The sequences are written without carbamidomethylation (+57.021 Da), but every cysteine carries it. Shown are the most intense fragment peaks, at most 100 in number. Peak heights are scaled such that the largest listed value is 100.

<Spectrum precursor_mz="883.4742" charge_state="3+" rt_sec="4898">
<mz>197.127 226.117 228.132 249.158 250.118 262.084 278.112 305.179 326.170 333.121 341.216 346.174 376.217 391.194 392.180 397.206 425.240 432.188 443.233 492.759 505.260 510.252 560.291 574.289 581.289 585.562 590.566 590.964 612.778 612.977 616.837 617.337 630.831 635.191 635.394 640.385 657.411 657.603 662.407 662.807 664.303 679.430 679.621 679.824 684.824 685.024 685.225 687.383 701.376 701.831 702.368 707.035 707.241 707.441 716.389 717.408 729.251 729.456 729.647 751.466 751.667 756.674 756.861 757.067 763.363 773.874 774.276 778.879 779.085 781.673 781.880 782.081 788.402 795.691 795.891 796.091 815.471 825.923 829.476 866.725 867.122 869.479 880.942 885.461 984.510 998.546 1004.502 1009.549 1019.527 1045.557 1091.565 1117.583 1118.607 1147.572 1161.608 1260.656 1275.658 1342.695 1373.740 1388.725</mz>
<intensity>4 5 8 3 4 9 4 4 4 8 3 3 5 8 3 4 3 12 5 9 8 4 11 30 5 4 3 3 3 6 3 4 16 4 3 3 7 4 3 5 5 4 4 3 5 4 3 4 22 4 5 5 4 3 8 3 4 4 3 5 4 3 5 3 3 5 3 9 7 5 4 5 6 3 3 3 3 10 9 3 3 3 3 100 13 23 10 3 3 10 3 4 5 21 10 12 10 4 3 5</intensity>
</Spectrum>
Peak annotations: y9 at 885.461, b10++ at 574.289, y10 at 998.546, y7 at 701.376, b10 at 1147.572, b11++ at 630.831, b9 at 984.510, b11 at 1260.656, b4 at 432.188, y12 at 1275.658, b14++ at 825.923, y11 at 1161.608, b2 at 262.084, b9++ at 492.759, int. IN at 228.132, int. INY at 391.194, b3 at 333.121, y5 at 505.260, y8 at 788.402, y4 at 376.217, int. PSPVEA at 581.289, y9++ at 443.233, y13 at 1388.725, int. PVE at 326.170, int. NY-CO at 250.118, int. PV at 197.127, int. NY at 278.112, int. PSPVE at 510.252, int. PVEA at 397.206, y3 at 305.179, b8 at 869.479, b12 at 1373.740, int. LDY at 392.180, int. PVLD at 425.240, int. IIN at 341.216
Possible identities:
1) NM(ox)AVKPVLDYIINYLPSPVEATGK [99%]
Modifications: oxidation on M2
Calculated mass: 2647.3931 Da
Intensity explained: 59%
Neutral mass: 2647.401 Da
Residues the ladder does not order: N1-M2, K5-L8, P18-V19, T22-K24

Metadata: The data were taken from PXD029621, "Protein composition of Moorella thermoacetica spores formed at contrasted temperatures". The sample material stems from Moorella thermoacetica ATCC 39073. The proteins had been digested by trypsin. Measured on Exactive Plus (HCD).